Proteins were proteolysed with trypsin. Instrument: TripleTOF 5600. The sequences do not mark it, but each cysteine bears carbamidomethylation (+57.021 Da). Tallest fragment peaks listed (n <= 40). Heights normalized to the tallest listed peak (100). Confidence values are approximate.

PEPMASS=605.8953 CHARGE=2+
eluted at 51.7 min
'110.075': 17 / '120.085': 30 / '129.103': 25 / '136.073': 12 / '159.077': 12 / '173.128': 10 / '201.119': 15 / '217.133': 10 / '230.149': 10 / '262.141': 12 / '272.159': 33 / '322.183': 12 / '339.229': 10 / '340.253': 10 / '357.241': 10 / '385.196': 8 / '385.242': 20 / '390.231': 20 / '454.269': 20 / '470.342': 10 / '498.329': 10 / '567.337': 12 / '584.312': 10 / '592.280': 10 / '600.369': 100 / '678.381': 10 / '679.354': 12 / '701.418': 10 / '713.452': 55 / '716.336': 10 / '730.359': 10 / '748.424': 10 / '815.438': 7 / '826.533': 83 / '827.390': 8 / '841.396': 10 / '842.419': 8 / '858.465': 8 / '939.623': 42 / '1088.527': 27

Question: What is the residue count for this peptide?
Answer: It has 11 residues.

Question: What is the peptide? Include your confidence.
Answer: TGLILLPLKDK
Match probability: 99%
Next best: none

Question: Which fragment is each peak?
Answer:
mz,ion
129.103,y1-H2O
159.077,b2
262.141,y2
272.159,b3
385.242,b4
390.231,y3
498.329,b5
600.369,y5
713.452,y6
826.533,y7
939.623,y8

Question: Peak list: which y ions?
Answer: y2, y3, y5, y6, y7 and y8.

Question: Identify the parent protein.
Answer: Desmoplakin a (dspa, A0A8C1SCN8), residues 2068 to 2078 (other genes whose proteins hold it: 25).

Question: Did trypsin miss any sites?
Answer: Cleavage was missed after K9, for a total of 1.

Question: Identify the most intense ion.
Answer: m/z 600.369: y5, the last 5 residues (PLKDK), charge 1+.